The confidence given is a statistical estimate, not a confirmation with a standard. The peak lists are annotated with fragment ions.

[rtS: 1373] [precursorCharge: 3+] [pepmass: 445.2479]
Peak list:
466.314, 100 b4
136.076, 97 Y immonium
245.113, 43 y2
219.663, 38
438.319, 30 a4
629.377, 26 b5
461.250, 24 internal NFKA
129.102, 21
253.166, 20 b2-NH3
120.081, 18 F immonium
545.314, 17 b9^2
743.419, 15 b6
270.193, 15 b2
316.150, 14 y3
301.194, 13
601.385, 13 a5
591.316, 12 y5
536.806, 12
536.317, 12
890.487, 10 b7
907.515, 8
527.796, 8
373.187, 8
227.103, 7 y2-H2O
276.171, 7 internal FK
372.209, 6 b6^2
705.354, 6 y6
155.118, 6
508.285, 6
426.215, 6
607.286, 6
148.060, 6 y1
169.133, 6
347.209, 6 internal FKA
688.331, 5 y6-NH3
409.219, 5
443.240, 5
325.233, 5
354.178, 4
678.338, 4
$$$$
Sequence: IRPVYNFKAPE
Conf.: confident
Modified residues: none
Calculated mass: 1332.7190 Da
Mass error: +2.1 ppm
Intensity explained: 74%

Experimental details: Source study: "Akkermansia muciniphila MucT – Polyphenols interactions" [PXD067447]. Biological source: Akkermansia muciniphila ATCC BAA-835. Sample conditions: strain: MucT (ATCC BAA-835); material: cells; medium: basal medium; treatment: vehicle control; time: 21 h. Peptides were produced with trypsin as the protease. The peptide ions were fragmented by HCD; the mass spectrometer was Orbitrap Exploris 480.